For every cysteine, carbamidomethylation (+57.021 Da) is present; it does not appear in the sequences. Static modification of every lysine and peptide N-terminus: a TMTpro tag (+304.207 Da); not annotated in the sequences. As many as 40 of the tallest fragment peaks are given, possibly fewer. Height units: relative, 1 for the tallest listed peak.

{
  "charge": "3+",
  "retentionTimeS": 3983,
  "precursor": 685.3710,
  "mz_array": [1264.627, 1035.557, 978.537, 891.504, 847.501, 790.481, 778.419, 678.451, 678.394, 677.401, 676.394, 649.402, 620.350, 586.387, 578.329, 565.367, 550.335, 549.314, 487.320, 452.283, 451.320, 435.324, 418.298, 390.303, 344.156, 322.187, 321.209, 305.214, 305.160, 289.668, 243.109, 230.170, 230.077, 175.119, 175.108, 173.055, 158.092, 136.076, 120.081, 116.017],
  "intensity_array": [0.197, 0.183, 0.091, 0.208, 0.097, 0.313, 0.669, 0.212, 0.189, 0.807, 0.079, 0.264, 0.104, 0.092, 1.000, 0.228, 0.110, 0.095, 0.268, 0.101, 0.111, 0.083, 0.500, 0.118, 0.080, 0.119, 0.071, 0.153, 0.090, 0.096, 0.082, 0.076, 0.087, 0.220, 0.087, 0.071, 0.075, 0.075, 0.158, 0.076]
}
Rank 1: LCVIGGDGSLTGANLFR (prob. 0.50); else LCVIGGDGSLTGANIFR (prob. 0.50)
Leucine and isoleucine cannot be told apart here.
Neutral mass: 2053.091 Da
Ion assignments for the leading candidate:
m/z 120.081: immonium F
m/z 158.092: y1-NH3+
m/z 173.055: internal-GD
m/z 175.119: y1+
m/z 230.077: internal-GGD
m/z 243.109: internal-GAN
m/z 305.160: y2-NH3+
m/z 305.214: whole tag
m/z 322.187: y2+
m/z 344.156: internal-TGAN
m/z 390.303: a1+
m/z 418.298: b1+
m/z 549.314: y4+
m/z 550.335: a2+
m/z 578.329: b2+
m/z 620.350: y5+
m/z 649.402: a3+
m/z 677.401: b3+
m/z 778.419: y7+
m/z 790.481: b4+
m/z 847.501: b5+
m/z 891.504: y8+
m/z 978.537: y9+
m/z 1035.557: y10+
m/z 1264.627: y13+

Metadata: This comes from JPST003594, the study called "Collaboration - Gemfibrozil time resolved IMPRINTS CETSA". The biological source of the sample is Homo sapiens. Protein digestion was performed with trypsin. For these measurements the instrument was Q Exactive and fragmentation was done by HCD.